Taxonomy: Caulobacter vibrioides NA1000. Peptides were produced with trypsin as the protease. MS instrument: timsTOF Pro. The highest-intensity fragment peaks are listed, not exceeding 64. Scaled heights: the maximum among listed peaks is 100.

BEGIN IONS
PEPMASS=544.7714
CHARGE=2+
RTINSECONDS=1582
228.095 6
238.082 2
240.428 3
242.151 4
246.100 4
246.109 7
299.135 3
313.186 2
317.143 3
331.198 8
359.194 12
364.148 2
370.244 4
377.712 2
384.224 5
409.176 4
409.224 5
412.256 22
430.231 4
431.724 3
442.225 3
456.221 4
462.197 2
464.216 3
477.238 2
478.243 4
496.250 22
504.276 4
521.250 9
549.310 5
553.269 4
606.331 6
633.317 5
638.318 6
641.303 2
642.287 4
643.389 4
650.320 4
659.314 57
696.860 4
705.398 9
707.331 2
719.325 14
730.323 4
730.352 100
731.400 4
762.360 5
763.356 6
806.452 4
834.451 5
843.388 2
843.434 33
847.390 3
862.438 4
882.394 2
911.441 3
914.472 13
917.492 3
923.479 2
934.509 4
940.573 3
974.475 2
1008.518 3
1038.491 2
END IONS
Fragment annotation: y3 = 409.224; y4 = 496.250; y5 = 659.314; y6 = 730.352; y7 = 843.434; y8 = 914.472; b3 = 246.109; b4 = 359.194; b5 = 430.231; y4-H2O = 478.243; y5-H2O = 641.303; y5-NH3 = 642.287; b3-H2O = 228.095; a4 = 331.198
Matches: {"SSAIAYSSFR": 0.99}
PTMs: none; Monoisotopic mass: 1087.5298 Da; Error: -1.4 ppm; Bonds covered: 6 of 9; From protein: 2-polyprenyl-6-methoxyphenol hydroxylase (CCNA_00106, A0A0H3C4H9); Taxon: Caulobacter vibrioides; Order not fixed by the main ion series: S8-R10